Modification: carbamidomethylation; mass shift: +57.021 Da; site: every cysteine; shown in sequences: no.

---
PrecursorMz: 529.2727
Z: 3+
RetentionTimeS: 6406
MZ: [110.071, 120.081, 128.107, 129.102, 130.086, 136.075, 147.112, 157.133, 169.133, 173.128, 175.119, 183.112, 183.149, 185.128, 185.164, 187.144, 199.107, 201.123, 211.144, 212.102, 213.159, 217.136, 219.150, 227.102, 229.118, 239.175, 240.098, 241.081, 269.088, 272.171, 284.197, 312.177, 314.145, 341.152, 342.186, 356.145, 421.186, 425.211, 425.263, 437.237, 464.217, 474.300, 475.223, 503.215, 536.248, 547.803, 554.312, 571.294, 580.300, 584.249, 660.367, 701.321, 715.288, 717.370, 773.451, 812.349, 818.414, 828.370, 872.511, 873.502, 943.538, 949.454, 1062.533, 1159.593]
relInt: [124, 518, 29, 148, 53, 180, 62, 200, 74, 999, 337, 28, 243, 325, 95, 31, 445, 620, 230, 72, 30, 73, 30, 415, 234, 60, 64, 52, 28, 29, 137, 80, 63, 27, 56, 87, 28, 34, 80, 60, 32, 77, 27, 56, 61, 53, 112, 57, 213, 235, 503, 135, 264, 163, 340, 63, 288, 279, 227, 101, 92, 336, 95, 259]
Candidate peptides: {"SLPEPLMTYELHR": "99%"}
Calculated mass: 1584.7970 Da
Intensity explained: 38%
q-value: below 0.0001
Organism: Mus musculus
Residues whose order the peaks leave open: S1-L2, P3-E4, Y9-E10
Assignments: 110.071 (imm(H)), 136.075 (imm(Y)), 173.128 (a2), 175.119 (y1), 183.112 (b2-H2O), 201.123 (b2), 312.177 (y2), 342.186 (internal PLM), 425.263 (y3), 437.237 (internal LPEP), 571.294 (y9-H2O++), 580.300 (y9++), 717.370 (y5), 818.414 (y6), 949.454 (y7), 1062.533 (y8), 1159.593 (y9)

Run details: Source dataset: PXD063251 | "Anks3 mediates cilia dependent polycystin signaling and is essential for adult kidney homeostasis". The material is from Mus musculus. Sample conditions: strain: Pkd1 flox/flox; Pax8rtTA; TetOCre; material: primary kidney cell culture; extract: anti-Anks3 immunoprecipitate, 75 kDa gel band. Enzymatic digestion was performed using trypsin. Acquisition instrument: Q Exactive Plus.